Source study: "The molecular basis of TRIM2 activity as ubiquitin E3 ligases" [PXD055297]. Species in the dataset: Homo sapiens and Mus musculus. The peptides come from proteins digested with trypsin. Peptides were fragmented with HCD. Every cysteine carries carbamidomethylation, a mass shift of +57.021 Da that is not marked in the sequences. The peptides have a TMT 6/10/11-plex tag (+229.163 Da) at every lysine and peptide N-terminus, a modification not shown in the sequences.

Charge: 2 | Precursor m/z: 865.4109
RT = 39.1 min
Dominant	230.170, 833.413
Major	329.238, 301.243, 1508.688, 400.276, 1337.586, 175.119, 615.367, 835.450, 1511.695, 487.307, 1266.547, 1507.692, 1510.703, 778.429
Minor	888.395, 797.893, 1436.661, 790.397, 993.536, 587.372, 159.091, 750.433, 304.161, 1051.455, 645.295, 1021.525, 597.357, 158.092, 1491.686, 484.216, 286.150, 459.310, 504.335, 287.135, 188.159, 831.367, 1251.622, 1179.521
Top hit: VASQYGWSGNM(ox)ER
Certainty: good
PTMs: oxidation on M11 | Elemental formula: C71[13C]4H113N20[15N]O24S | Precursor mass error: -1.2 ppm | Intensity explained: 78% | Backbone bonds with an ion: 9 of 12 | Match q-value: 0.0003 | Precursor neutral mass: 1728.807 Da | Residues the ladder does not order: S8-M11
Interpreted peaks: [(158.092, "y1-NH3+"), (159.091, "imm(W)"), (175.119, "y1+"), (230.170, "tag ion"), (286.150, "y2-H2O+"), (287.135, "y2-NH3+"), (301.243, "a1+"), (304.161, "y2+"), (329.238, "b1+"), (400.276, "b2+"), (459.310, "a3+"), (487.307, "b3+"), (587.372, "a4+"), (597.357, "b4-H2O+"), (615.367, "b4+"), (645.295, "y6-CH4SO+"), (750.433, "a5+"), (778.429, "b5+"), (833.413, "precursor-CH4SO++"), (835.450, "b6+"), (888.395, "y8-CH4SO+"), (993.536, "a7+"), (1021.525, "b7+"), (1051.455, "y9-CH4SO+"), (1179.521, "y10-CH4SO+"), (1266.547, "y11-CH4SO+"), (1337.586, "y12-CH4SO+")]